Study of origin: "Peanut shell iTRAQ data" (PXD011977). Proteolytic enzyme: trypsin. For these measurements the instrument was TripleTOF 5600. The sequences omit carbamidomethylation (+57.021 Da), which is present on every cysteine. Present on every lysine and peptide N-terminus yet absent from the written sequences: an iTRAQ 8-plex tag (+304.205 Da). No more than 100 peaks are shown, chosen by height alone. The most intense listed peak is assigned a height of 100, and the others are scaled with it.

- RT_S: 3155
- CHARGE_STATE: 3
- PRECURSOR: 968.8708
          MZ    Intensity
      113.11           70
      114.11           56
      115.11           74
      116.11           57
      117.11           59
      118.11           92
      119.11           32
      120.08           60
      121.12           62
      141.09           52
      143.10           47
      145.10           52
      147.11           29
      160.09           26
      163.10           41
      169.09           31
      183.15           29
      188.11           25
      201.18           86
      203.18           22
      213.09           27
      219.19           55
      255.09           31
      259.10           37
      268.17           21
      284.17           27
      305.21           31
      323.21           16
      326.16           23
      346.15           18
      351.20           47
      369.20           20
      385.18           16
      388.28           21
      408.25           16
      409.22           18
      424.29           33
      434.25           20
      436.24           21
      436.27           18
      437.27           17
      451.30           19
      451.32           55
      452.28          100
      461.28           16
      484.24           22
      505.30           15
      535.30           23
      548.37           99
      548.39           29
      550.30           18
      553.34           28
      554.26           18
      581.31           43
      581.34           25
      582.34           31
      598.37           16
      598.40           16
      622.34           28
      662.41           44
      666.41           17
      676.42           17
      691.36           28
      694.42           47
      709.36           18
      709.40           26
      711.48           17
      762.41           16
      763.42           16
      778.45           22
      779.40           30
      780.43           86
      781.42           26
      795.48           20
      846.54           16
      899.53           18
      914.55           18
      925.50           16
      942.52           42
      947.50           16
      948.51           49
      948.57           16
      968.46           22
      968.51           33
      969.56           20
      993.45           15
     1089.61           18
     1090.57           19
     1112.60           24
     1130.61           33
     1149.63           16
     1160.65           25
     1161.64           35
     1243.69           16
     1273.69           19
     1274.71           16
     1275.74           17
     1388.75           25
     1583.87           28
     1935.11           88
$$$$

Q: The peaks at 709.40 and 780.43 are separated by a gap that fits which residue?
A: They sit 71.03 apart, and that matches alanine (A) (residue mass 71.04).

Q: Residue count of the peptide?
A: Residues: 22.

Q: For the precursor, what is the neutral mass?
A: 2903.591 Da, calculated as (m/z − 1.00728) × 3.

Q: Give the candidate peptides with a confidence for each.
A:
1) MVSSAPAVTLPASLDFNTSIFK, 0.99

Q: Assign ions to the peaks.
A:
ion	m/z
reporter ion	118.11
b5	780.43
reporter ion	115.11
reporter ion	113.11
reporter ion	121.12
reporter ion	117.11
reporter ion	116.11
reporter ion	114.11
y1	451.32
b7	948.51
b9-H2O	1130.61
reporter ion	119.11
b4-H2O	691.36
b4	709.40
y9	1388.75
y7	1160.65
y18-H2O++	1089.61
y5	899.53
y3	711.48
y2	598.40
b5-H2O	762.41
b10-H2O	1243.69
b5-H2O isotope	763.42

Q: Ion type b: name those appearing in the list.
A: b4, b5 and b7.

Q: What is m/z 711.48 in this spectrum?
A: The peak at m/z 711.48 is assigned to y3, which represents the last 3 residues (IFK), charge 1+.

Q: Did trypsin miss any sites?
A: It has none.

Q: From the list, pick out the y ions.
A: y1, y2, y3, y5, y7 and y9.